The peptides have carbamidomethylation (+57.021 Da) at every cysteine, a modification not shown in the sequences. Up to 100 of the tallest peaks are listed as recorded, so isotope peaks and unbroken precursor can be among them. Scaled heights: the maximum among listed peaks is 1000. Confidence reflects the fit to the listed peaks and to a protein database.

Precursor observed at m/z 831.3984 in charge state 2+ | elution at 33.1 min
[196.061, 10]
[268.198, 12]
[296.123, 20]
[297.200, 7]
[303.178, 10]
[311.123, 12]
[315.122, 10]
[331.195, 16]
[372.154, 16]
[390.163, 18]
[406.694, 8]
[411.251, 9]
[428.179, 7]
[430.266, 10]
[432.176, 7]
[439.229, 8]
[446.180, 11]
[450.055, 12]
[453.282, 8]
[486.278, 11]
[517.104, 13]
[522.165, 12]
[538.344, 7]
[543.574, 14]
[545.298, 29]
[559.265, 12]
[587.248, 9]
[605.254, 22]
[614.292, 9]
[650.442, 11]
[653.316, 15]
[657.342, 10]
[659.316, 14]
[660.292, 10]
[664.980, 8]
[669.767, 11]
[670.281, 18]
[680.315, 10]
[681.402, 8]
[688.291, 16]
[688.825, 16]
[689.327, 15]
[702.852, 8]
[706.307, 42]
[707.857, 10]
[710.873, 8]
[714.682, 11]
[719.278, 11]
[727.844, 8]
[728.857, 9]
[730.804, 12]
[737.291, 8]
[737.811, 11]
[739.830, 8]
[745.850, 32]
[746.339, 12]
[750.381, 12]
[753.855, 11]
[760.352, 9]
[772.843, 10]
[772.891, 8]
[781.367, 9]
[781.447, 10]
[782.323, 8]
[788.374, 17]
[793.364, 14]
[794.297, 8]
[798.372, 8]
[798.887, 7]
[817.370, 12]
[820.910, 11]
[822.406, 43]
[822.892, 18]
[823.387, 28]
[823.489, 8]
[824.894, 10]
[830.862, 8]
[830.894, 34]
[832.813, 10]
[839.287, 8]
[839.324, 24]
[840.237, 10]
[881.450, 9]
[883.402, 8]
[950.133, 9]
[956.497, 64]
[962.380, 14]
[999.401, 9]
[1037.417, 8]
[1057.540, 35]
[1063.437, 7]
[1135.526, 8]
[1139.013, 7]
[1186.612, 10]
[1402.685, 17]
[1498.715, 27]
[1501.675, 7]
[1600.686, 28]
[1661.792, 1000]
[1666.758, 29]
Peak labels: y2 (303.18), b3-H2O (372.15), b3 (390.16), y4 (545.30), b5-H2O (587.25), b5 (605.25), b6-H2O (688.29), b6 (706.31), parent-H2O^2 (822.41), parent-NH3^2 (822.89), parent-NH3^2 isotope (823.39), y7 (956.50), y8 (1057.54), y12 (1498.72), parent (1661.79)
Proposed peptides:
1) YPESQTPWQEIQR [very likely, 90%]
Calculated monoisotopic mass: 1660.7845 Da; Error: -1.4 ppm; Intensity explained: 59%; Protein's organism: Brucella abortus; Residues whose order the peaks leave open: P2-E3, S4-Q5, P7-Q9, E10-I11, Q12-R13

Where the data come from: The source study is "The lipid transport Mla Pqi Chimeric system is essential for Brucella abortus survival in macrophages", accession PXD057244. Taxonomy: Brucella abortus. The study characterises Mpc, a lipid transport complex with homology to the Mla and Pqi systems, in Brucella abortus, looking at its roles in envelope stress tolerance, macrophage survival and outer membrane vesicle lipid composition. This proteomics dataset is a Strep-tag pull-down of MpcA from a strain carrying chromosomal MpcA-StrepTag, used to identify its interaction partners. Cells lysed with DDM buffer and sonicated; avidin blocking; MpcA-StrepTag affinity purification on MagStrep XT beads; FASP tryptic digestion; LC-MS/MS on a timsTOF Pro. Recorded for this sample: material: cell lysate; extract: Strep-tag affinity pull-down of MpcA (MagStrep XT beads). Protease: trypsin. The instrument used was timsTOF Pro.